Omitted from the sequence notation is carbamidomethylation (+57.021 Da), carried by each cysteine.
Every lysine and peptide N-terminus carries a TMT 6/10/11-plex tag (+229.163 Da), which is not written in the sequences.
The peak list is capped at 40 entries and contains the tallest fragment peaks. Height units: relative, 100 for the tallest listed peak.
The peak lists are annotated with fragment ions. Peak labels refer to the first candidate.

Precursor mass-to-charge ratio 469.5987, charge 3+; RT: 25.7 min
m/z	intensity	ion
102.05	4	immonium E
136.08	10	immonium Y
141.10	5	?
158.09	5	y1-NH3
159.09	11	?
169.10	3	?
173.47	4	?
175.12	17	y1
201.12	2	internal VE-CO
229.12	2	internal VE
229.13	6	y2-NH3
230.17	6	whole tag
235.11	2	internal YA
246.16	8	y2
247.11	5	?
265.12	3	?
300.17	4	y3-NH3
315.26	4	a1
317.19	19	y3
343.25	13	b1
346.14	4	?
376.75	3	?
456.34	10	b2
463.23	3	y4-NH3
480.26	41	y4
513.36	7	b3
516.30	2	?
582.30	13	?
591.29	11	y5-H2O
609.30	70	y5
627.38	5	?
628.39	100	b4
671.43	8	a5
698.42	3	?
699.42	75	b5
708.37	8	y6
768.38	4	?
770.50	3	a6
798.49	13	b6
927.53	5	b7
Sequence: LIGDAVEYAAR, probability 0.99
Molecular formula: C60[13C]4H104N15[15N]O19; Mass error: -1.8 ppm; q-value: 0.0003; Species: Chaetomium thermophilum; Measured neutral mass: 1405.774 Da; Residues the ladder does not order: none

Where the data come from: Source species: Thermochaetoides thermophila. The sample: strain: CGMCC 3.17990; material: mycelium; medium: CCM medium; time: 3 days growth; temperature: 30, 50 and 55 °C mixed in one TMT set; fraction: 18. The protein sample was treated with trypsin for digestion. Fragmentation by HCD; spectra measured on Q Exactive Plus.